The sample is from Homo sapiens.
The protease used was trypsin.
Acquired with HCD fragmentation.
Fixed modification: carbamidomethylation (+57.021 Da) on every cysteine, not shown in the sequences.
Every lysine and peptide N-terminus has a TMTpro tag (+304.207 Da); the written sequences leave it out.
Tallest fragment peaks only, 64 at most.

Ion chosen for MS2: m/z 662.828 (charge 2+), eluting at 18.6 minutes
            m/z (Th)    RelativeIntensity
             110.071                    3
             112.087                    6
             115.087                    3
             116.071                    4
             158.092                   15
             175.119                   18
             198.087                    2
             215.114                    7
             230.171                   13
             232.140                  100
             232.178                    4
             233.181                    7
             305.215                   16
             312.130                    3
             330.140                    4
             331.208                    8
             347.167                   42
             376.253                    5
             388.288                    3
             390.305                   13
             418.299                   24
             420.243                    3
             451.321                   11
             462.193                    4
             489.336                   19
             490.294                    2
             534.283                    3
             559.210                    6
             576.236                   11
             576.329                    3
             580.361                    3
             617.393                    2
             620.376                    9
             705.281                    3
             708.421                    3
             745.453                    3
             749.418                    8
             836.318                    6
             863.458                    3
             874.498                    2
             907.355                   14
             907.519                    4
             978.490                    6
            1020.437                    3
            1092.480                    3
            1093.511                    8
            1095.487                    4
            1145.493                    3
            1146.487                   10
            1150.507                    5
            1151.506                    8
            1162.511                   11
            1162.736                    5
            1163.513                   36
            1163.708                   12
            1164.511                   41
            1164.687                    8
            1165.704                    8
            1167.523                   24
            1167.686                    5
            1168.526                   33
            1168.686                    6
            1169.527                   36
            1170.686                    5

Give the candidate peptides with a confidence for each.
IAMENDDGR
Confidence: very strong, 99%

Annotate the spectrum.
112.087,imm(R-NH3)
158.092,y1-NH3
175.119,y1
215.114,y2-NH3
232.140,y2
305.215,intact tag
330.140,y3-NH3
347.167,y3
390.305,a1
418.299,b1
462.193,y4
489.336,b2
559.210,y5-NH3
576.236,y5
620.376,b3
705.281,y6
749.418,b4
836.318,y7
863.458,b5
907.355,y8
978.490,b6
1093.511,b7

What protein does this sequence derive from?
Ataxin-2-like protein (ATXN2L, Q8WWM7), residues 313 to 321.

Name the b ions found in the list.
b1, b2, b3, b4, b5, b6 and b7.